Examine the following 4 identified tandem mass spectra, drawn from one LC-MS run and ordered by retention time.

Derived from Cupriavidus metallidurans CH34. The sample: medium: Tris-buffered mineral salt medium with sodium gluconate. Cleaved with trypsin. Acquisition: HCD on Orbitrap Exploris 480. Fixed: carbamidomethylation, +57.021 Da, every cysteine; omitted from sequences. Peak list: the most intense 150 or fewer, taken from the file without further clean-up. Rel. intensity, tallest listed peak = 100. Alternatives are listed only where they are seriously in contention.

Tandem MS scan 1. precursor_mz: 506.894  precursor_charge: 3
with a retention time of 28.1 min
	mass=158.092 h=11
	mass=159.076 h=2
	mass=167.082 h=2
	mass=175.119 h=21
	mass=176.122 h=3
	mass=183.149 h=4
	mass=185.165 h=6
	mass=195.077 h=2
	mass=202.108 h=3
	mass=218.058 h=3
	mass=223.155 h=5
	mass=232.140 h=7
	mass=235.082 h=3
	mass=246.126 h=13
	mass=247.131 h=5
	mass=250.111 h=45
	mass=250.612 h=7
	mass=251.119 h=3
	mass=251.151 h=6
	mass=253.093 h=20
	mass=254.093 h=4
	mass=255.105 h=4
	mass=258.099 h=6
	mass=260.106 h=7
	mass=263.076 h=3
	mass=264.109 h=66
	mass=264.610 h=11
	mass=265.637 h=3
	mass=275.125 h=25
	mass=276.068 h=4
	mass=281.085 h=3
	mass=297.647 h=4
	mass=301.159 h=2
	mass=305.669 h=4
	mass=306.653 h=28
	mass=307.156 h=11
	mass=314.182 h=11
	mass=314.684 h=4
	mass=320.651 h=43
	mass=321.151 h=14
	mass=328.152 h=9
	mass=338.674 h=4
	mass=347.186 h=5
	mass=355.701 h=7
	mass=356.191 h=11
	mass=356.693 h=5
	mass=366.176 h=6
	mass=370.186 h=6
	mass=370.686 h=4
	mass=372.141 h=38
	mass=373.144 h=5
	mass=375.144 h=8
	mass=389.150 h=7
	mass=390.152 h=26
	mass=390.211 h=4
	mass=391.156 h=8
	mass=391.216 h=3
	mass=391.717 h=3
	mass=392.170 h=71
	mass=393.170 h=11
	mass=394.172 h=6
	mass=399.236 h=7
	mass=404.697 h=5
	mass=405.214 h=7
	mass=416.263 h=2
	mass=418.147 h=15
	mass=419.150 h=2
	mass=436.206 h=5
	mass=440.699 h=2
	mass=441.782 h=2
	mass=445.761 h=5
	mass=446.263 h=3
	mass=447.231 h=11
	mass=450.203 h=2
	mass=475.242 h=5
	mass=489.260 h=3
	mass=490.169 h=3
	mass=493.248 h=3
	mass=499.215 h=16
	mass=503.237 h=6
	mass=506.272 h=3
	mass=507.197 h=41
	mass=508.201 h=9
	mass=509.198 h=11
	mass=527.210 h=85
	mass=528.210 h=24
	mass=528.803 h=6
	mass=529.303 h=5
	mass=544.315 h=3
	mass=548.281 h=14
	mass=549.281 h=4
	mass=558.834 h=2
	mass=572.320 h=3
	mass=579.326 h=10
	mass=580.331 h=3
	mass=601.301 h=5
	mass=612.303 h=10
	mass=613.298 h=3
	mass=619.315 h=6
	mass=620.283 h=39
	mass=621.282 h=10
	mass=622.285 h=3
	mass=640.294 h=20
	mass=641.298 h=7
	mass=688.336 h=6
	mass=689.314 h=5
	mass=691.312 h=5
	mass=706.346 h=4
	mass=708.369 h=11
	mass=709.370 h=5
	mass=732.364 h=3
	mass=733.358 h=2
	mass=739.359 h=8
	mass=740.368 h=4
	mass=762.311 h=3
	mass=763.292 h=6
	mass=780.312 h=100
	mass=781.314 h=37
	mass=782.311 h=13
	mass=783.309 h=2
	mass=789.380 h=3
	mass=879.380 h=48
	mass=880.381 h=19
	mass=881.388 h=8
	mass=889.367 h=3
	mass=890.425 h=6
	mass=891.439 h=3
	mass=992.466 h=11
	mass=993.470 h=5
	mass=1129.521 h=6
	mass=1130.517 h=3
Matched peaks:
- y1-NH3, 158.092
- y1, 175.119
- y1 M+1, 176.122
- internal-CG, 218.058
- internal-HL-CO, 223.155
- y2, 232.140
- internal-HL, 251.151
- internal-HD, 253.093
- b4-H2O^2, 255.105
- internal-VC, 260.106
- b4^2, 264.109
- b4^2 M+1, 264.610
- b2, 275.125
- b5^2, 320.651
- b5^2 M+1, 321.151
- internal-DHL, 366.176
- b6^2, 370.186
- b6^2 M+1, 370.686
- b3-H2O, 372.141
- b3-H2O M+1, 373.144
- y3-NH3, 375.144
- internal-CLD, 389.150
- b3, 390.152
- b3 M+1, 391.156
- y3, 392.170
- y3 M+1, 393.170
- y3 M+2, 394.172
- b7^2, 450.203
- y4-NH3, 490.169
- a4, 499.215
- internal-HDHL, 503.237
- b4-H2O, 509.198
- b4, 527.210
- b4 M+1, 528.210
- a5, 612.303
- y5, 620.283
- y5 M+1, 621.282
- y5 M+2, 622.285
- b5, 640.294
- b5 M+1, 641.298
- y11^2, 691.312
- b6, 739.359
- b6 M+1, 740.368
- y6-NH3, 763.292
- y6, 780.312
- y6 M+1, 781.314
- y6 M+2, 782.311
- y6 M+3, 783.309
- y7, 879.380
- y7 M+1, 880.381
- y7 M+2, 881.388
- y8, 992.466
- y8 M+1, 993.470
- y9, 1129.521
- y9 M+1, 1130.517
Candidates: {"HHDHLVCLDCGR": "near certain"}
Order taken from the database: L8-D9

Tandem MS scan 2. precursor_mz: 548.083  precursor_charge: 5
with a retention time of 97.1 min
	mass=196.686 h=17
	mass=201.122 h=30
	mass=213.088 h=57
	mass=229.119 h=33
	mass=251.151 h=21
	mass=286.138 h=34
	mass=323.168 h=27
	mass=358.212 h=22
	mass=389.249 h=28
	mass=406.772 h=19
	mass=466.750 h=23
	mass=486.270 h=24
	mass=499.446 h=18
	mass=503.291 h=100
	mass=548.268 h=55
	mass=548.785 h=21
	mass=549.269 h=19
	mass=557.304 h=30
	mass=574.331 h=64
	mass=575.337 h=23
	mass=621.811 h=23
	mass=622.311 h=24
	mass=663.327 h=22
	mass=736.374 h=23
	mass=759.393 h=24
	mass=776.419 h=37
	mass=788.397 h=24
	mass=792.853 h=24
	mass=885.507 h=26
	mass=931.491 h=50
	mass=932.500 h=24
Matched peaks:
- internal-PD, 213.088
- internal-LH, 251.151
- b5-H2O^2, 323.168
- y3, 389.249
- y4-NH3, 486.270
- y4, 503.291
- y5-NH3, 557.304
- y5, 574.331
- y5 M+1, 575.337
- b11-H2O^2, 621.811
- b11-H2O^2 M+1, 622.311
- b5, 663.327
- b6-NH3, 759.393
- b6, 776.419
- b14-NH3^2, 792.853
- y8, 885.507
Candidates: {"QLHFHLPEGSNPDEHLPTIANTLR": "very likely"}
Order taken from the database: Q1-H5, P7-L16, P17-I19, T22-R24

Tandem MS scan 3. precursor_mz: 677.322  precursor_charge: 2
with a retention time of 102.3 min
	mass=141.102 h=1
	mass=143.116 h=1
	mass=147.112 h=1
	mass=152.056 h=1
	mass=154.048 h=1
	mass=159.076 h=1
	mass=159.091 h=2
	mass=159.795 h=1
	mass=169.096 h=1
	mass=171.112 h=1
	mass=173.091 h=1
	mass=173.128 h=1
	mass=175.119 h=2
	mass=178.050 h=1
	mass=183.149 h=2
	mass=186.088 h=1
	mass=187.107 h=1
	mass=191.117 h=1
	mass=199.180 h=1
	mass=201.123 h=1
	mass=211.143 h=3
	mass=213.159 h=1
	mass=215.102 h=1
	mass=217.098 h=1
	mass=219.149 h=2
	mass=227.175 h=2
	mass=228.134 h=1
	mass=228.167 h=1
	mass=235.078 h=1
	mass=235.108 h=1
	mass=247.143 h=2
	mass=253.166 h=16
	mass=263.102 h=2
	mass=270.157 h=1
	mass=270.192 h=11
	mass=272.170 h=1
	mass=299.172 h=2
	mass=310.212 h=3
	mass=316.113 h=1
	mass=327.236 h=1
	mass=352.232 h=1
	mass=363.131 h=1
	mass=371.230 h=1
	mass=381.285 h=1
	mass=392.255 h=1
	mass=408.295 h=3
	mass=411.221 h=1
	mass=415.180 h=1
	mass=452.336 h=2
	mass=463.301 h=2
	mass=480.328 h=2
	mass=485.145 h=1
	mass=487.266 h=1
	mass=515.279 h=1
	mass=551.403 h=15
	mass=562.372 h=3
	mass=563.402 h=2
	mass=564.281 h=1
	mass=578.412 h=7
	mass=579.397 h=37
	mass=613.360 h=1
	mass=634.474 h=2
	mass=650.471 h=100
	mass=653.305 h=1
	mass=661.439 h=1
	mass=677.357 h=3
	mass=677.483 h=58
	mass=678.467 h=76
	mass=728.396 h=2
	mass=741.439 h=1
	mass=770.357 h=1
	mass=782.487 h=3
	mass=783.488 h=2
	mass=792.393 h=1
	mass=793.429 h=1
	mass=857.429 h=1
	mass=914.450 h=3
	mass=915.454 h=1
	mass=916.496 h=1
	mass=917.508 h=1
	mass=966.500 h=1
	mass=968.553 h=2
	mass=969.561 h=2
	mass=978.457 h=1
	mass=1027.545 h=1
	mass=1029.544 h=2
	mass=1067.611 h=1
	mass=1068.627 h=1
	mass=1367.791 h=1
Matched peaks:
- y1, 175.119
- a2, 235.108
- b2, 263.102
- y2-H2O, 270.192
- y4, 564.281
- y6-CH4SO, 728.396
- y6, 792.393
- y8, 978.457
- y9-CH4SO, 1027.545
Candidates: {"FDLGEDIEM(ox)LR": "very likely"}
Order taken from the database: F1-D2, G4-E5, D6-I7, E8-L10

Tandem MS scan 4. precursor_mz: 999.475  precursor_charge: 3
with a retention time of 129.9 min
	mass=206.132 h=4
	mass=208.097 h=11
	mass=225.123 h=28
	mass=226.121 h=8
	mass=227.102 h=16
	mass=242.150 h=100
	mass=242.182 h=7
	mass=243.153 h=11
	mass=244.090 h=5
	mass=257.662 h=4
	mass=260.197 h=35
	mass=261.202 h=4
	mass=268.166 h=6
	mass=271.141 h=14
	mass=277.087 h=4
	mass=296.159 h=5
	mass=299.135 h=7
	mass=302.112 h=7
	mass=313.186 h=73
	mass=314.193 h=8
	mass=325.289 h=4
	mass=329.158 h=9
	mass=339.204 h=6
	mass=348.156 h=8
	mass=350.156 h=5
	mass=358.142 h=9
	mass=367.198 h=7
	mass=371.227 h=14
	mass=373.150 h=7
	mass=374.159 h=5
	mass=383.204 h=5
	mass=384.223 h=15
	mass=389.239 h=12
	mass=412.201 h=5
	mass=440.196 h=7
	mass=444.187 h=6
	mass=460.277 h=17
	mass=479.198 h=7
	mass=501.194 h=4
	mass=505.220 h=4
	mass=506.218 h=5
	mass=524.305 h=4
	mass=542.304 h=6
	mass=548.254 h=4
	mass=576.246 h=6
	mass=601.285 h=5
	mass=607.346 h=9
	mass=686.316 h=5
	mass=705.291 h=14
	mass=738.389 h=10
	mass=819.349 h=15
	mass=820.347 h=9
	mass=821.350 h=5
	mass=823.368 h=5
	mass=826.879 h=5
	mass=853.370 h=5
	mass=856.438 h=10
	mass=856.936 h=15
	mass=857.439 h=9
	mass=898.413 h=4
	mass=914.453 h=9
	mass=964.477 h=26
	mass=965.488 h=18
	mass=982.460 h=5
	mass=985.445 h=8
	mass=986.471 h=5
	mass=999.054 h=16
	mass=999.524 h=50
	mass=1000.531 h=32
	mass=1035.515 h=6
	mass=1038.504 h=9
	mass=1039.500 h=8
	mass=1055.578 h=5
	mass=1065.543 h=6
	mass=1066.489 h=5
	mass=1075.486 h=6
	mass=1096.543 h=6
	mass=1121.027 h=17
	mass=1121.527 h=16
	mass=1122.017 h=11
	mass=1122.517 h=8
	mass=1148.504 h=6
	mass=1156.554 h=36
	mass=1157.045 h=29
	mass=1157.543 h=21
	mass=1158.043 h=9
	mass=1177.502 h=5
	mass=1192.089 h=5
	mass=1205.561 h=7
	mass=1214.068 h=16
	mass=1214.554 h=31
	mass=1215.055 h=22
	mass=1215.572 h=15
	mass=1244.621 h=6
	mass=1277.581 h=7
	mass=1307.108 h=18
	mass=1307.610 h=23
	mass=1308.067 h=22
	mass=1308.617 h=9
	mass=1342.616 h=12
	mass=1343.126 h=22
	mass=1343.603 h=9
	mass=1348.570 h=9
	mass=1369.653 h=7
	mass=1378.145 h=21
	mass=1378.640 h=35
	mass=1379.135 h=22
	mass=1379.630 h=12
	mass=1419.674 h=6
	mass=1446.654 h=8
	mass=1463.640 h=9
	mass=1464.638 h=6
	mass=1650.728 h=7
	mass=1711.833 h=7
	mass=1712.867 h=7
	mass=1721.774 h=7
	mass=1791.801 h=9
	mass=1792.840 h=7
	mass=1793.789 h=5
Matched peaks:
- b2-NH3, 225.123
- internal-PE, 227.102
- b2, 242.150
- b2 M+1, 243.153
- y2, 260.197
- y2 M+1, 261.202
- internal-QAA, 271.141
- b3-NH3, 296.159
- internal-WD, 302.112
- b3, 313.186
- b3 M+1, 314.193
- internal-FAE, 348.156
- internal-MFA, 350.156
- internal-PEM, 358.142
- b4-NH3, 367.198
- y3-H2O, 371.227
- internal-AWD, 373.150
- b4, 384.223
- y3, 389.239
- internal-AAWD, 444.187
- y4, 460.277
- internal-EMFA, 479.198
- internal-PEMFA, 576.246
- y5, 607.346
- internal-PEMFAE, 705.291
- y6, 738.389
- y14^2, 856.438
- y14^2 M+1, 856.936
- y14^2 M+2, 857.439
- y8, 964.477
- y8 M+1, 965.488
- y17^2, 1035.515
- y9, 1065.543
- y19^2, 1121.027
- y19^2 M+1, 1121.527
- y20^2, 1156.554
- y21-NH3^2, 1205.561
- y21^2, 1214.068
- y22^2, 1307.108
- y22^2 M+1, 1307.610
- y23^2, 1342.616
- y23^2 M+1, 1343.126
- y24^2, 1378.145
- y24^2 M+1, 1378.640
- y24^2 M+2, 1379.135
- y24^2 M+3, 1379.630
Candidates: {"LQAAWDAGNQDDIREFTTPEMFAEIK": "near certain"}
Order taken from the database: L1-Q2, G8-N9, Q10-D12, I13-T17, P19-E20, I25-K26